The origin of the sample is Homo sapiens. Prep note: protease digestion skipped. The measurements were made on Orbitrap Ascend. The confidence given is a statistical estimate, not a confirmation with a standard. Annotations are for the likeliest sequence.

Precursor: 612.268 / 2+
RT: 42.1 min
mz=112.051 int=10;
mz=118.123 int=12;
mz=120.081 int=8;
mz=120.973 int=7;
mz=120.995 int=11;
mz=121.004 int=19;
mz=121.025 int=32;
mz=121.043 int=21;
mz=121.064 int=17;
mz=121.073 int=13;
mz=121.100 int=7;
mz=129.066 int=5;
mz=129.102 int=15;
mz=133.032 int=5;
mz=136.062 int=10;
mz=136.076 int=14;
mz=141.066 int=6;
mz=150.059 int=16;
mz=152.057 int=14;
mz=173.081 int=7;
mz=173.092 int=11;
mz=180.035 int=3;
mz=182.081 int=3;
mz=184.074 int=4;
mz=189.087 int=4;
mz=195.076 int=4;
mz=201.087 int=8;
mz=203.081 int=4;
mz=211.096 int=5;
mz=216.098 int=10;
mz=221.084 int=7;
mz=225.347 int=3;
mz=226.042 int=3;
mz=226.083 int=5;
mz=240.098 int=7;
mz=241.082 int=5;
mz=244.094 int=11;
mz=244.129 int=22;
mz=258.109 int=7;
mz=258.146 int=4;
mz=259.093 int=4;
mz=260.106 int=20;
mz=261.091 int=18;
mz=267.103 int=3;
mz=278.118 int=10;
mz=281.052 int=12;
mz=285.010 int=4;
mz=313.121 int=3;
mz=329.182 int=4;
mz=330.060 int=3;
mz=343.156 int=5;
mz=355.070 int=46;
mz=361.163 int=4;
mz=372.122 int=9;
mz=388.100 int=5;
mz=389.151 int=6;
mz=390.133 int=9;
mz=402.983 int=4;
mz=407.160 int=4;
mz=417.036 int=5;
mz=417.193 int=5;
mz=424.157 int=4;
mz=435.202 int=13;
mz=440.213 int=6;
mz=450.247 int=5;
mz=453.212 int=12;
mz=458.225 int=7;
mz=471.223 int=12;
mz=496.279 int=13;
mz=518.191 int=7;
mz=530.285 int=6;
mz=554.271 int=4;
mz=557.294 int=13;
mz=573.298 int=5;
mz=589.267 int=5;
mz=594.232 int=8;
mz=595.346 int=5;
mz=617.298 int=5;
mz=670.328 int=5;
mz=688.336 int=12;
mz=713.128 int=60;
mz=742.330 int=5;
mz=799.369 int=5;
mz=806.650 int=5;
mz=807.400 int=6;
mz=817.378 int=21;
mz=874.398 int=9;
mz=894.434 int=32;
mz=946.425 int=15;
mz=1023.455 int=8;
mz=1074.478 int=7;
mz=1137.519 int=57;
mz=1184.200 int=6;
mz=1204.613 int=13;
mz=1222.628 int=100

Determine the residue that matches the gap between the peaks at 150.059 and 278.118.
Here the gap is 128.059, a match for glutamine (Q) with its residue mass of 128.059.

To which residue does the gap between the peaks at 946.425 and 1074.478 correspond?
Gap of 128.053 observed, consistent with residue mass 128.059 for glutamine (Q).

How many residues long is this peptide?
Residues: 10.

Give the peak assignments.
y1 +M 150.059
y2 +Q 278.118
y3 +E 407.160
y8 1023.455
b2 +AE 201.087
b3 +K 329.182
b4 +E 458.225
b5 +V 557.294
b6 +M 688.336
b7 +E 817.378
b8 +E 946.425
b9 +Q 1074.478
y2-H2O 260.106
y2-NH3 261.091
y3-H2O 389.151
y3-NH3 390.133
y4-H2O 518.191
b4-H2O 440.213
b6-H2O 670.328
b7-H2O 799.369
a2 173.092

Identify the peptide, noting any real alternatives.
1. AEKEVMEEQM: 99%

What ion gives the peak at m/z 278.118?
m/z 278.118 is labelled y2, which refers to the last 2 residues (QM), charge 1+.

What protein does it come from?
Testis-specific Y-encoded-like protein 1 (TSPYL1, Q9H0U9), residues 181 to 190.